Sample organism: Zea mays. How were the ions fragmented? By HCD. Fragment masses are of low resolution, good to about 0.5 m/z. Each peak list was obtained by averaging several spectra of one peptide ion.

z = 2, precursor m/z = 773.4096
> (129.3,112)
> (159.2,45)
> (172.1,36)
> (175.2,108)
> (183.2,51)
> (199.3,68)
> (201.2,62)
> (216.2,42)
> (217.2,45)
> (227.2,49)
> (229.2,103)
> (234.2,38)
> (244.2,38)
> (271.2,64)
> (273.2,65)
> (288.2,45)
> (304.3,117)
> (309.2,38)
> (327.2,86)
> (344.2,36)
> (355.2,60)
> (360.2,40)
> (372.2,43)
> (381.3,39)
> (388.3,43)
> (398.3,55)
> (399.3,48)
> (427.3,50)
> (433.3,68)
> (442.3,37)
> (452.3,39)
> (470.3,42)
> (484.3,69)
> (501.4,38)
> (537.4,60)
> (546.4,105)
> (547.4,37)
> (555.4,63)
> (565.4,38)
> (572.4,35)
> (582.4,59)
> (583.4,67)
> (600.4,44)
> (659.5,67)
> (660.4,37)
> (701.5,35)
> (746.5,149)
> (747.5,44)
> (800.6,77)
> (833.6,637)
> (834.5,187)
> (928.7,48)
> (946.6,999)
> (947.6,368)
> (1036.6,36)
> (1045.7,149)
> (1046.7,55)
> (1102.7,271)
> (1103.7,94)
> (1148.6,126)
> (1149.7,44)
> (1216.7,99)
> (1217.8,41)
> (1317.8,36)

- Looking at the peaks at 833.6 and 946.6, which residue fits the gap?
  They sit 113.0 apart, and that matches leucine or isoleucine (L/I) (residue mass 113.1).

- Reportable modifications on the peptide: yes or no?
  No modification to report.

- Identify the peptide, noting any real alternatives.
  LDTNGVISSLLEER
Certainty: 0.99

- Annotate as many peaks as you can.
  y1: 175.2
a2: 201.2
b2: 229.2
y2: 304.3
b4-NH3: 427.3
y3: 433.3
b5-NH3: 484.3
b5: 501.4
y4: 546.4
y4 isotope: 547.4
a6: 572.4
b6-H2O: 582.4
b6-NH3: 583.4
b6: 600.4
y6: 746.5
y6 isotope: 747.5
b8: 800.6
y7: 833.6
y7 isotope: 834.5
y8-H2O: 928.7
y8: 946.6
y8 isotope: 947.6
y9: 1045.7
y9 isotope: 1046.7
y10: 1102.7
y10 isotope: 1103.7
y11: 1216.7
y11 isotope: 1217.8
y12: 1317.8

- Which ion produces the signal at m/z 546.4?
  The ion observed at m/z 546.4 is y4. It represents the last 4 residues (LEER), charge 1+.

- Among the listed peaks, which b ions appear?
  b2, b5, b6 and b8.

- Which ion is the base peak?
  The identity of the m/z 946.6 peak is y8: the last 8 residues (ISSLLEER), charge 1+.